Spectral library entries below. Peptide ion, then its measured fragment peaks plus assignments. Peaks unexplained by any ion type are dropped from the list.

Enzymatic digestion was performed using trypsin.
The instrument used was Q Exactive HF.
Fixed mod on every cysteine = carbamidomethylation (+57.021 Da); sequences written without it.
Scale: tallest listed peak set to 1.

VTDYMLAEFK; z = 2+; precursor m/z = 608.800
84.081=0.15 (imm(K-NH3)) / 86.097=0.86 (imm(L/I)) / 88.040=0.12 (imm(D)) / 104.053=0.08 (imm(M)) / 120.081=0.19 (imm(F)) / 129.102=0.29 (y_1-H2O) / 130.086=0.15 (y_1-NH3) / 136.075=0.55 (imm(Y)) / 147.113=0.34 (y_1) / 173.128=1.00 (a_2)
183.112=0.21 (b_2-H2O) / 185.128=0.10 (int. LA) / 189.086=0.07 (int. TD-CO) / 201.123=0.52 (b_2) / 217.081=0.11 (int. TD) / 217.136=0.07 (int. ML-CO) / 245.130=0.07 (int. ML) / 251.102=0.18 (int. DY-CO) / 267.115=0.09 (int. YM-CO) / 279.097=0.26 (int. DY)
294.180=0.47 (y_2) / 295.109=0.11 (int. YM) / 298.140=0.18 (b_3-H2O) / 314.170=0.13 (int. LAE) / 316.152=0.07 (b_3) / 380.145=0.18 (int. TDY) / 405.214=0.18 (y_3-H2O) / 408.192=0.10 (int. YML) / 410.136=0.26 (int. DYM) / 423.223=0.16 (y_3)
494.260=0.34 (y_4) / 523.223=0.11 (int. DYML) / 738.384=0.22 (y_6) / 901.446=0.19 (y_7) / 1016.472=0.19 (y_8) / 1117.525=0.09 (y_9)
How sure: confident

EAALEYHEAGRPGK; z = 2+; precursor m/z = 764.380
110.072=0.26 (imm(H)) / 129.103=0.43 (y_1-H2O) / 136.076=0.13 (imm(Y)) / 147.113=0.17 (y_1) / 157.133=0.13 (int. AL-CO) / 185.129=0.14 (int. AL) / 201.087=0.45 (b_2) / 204.134=0.54 (y_2) / 243.133=0.21 (int. LE) / 254.113=0.11 (b_3-H2O)
272.123=0.87 (b_3) / 283.176=0.11 (y_3-H2O) / 301.186=0.23 (y_3) / 367.199=0.11 (b_4-H2O) / 426.226=0.22 (y_8 2+) / 507.756=0.14 (y_9 2+) / 514.310=0.14 (y_5) / 585.343=0.57 (y_6) / 628.820=0.17 (y_11 2+) / 664.330=0.15 (y_12 2+)
714.394=0.87 (y_7) / 755.371=0.49 (precursor-H2O 2+) / 796.352=0.12 (b_7-H2O) / 851.450=1.00 (y_8) / 1014.510=0.73 (y_9) / 1143.556=0.45 (y_10) / 1256.614=0.14 (y_11)
How sure: confident

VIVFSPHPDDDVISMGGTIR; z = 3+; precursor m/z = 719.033
175.119=0.23 (y_1) / 185.165=1.00 (a_2) / 213.159=0.49 (b_2) / 322.147=0.17 (int. SPH) / 503.292=0.29 (y_5) / 634.331=0.19 (y_6) / 721.362=0.52 (y_7) / 805.378=0.15 (y_15 2+) / 816.428=0.20 (y_8-H2O) / 817.416=0.14 (y_8-NH3)
834.449=0.14 (y_8) / 933.510=0.13 (y_9) / 971.966=0.17 (y_18 2+) / 1048.529=0.14 (y_10) / 1163.565=0.14 (y_11) / 1222.573=0.14 (b_11) / 1375.649=1.00 (y_13)
How sure: confident

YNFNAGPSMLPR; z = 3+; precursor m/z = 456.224
104.053=0.15 (imm(M)) / 120.081=1.00 (imm(F)) / 136.075=0.86 (imm(Y)) / 158.092=0.11 (y_1-NH3) / 175.119=0.67 (y_1) / 255.144=0.24 (y_2-NH3) / 272.171=0.26 (y_2) / 278.114=0.15 (b_2) / 385.255=0.14 (y_3) / 516.296=0.24 (y_4)
603.328=0.36 (y_5) / 700.380=0.15 (y_6)
How sure: confident